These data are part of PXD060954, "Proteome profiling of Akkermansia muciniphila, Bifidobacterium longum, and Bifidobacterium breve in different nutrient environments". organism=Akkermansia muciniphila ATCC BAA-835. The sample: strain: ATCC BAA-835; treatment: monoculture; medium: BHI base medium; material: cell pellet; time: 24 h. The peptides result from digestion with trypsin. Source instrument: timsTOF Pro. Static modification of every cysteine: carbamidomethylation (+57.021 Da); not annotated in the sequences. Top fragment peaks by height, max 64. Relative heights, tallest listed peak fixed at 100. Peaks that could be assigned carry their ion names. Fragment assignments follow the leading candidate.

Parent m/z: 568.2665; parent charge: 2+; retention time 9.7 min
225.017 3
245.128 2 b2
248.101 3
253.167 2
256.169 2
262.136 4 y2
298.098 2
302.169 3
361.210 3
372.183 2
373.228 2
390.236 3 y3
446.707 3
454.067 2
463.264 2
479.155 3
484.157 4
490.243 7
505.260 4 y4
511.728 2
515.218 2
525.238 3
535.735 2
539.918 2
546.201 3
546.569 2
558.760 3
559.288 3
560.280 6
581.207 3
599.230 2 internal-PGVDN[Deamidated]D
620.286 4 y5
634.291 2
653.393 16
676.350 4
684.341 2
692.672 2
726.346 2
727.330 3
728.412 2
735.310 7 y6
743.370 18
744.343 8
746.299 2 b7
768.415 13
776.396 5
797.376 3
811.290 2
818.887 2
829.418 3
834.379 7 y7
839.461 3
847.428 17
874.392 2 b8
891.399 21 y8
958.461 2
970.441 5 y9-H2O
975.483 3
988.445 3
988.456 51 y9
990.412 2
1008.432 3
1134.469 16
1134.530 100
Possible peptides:
1. FPGVDN[Deamidated]DKDK (0.99)
Molecular formula: C49H74N12O19; Precursor mass error: -0.8 ppm; Matched intensity: 27%; Cleavages seen: 8 of 9; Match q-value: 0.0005; Protein match: Tetratricopeptide TPR_2 repeat protein (Amuc_0544, B2UP12); Observed mass: 1134.518 Da